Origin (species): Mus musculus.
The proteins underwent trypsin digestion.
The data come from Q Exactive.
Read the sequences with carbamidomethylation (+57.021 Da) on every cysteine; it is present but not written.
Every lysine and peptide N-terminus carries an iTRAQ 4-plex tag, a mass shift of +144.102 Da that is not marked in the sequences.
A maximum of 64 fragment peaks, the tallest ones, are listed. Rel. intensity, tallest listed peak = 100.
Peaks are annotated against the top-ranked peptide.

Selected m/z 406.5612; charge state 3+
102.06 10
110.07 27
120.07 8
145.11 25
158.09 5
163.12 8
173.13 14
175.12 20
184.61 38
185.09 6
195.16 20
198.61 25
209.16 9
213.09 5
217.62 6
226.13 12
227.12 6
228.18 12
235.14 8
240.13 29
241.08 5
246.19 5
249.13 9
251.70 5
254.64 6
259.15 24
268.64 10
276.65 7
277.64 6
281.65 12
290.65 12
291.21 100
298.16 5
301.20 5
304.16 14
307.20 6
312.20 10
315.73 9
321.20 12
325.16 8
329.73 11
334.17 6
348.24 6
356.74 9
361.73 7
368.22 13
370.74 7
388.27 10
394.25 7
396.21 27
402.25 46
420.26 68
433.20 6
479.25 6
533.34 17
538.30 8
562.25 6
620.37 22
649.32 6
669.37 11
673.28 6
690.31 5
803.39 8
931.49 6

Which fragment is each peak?
291.21 → y1 +K
420.26 → y2 +E
533.34 → y3 +I
620.37 → y4 +S
259.15 → b1 +N
396.21 → b2 +H
198.61 → b2++
249.13 → b3++ +T
402.25 → y2-H2O
479.25 → b3-H2O
240.13 → b3-H2O++
290.65 → b4-H2O++
334.17 → b5-H2O++
368.22 → a2
102.06 → imm. E
110.07 → imm. H
145.11 → cleaved tag

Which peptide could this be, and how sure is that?
NHTTSIEK - 99%